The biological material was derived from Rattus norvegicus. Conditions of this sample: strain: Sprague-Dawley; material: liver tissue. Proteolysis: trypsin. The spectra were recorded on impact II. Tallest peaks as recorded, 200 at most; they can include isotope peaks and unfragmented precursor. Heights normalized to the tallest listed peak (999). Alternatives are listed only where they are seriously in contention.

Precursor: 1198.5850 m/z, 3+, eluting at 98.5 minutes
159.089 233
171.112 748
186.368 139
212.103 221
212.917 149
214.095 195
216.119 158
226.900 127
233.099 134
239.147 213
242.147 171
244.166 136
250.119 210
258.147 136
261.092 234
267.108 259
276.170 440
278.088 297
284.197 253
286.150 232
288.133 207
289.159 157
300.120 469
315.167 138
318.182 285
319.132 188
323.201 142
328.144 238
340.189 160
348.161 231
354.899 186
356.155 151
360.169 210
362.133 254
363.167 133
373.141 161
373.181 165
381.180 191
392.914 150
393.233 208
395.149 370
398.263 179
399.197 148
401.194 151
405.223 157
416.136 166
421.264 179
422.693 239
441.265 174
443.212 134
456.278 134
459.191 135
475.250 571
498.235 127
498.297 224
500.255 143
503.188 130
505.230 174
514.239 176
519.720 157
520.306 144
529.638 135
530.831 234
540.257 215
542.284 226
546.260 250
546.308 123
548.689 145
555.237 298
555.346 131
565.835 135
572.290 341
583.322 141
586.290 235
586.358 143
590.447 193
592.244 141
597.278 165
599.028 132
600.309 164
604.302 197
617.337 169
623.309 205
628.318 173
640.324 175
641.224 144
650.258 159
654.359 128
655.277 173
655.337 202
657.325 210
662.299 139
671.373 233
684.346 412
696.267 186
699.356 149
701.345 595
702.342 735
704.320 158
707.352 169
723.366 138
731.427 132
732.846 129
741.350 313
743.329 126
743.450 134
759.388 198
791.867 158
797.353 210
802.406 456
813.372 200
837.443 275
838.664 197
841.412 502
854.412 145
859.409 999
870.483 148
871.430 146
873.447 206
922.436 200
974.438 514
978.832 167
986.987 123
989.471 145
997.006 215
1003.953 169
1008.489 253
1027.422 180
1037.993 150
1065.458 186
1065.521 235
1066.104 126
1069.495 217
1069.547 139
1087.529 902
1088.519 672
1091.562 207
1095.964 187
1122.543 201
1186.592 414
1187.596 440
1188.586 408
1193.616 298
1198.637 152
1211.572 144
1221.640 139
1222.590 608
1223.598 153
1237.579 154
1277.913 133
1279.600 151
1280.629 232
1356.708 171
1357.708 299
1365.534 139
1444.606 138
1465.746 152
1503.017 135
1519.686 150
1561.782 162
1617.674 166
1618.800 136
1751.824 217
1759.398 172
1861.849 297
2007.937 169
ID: GATWVALHN[Deamidated]GGGVGWGEVINGGFGLVLDGTPEAEQK (80%); alternatively another sequence or form (20%)
Measured neutral mass: 3592.733 Da
What each peak is:
475.250 y4
604.302 y5
701.345 y6
802.406 y7
859.409 y8
974.438 y9
1087.529 y10
1186.592 y11
1356.708 y13
586.290 b6
1008.489 b10
1065.521 b11
1122.543 b12
732.846 b15++
258.147 y2-NH3
841.412 y8-H2O
1069.495 y10-H2O
212.103 b3-H2O
284.197 VAL internal
318.182 FGL internal
555.237 PEAEQ internal
159.089 immonium W
1187.596 y11 13C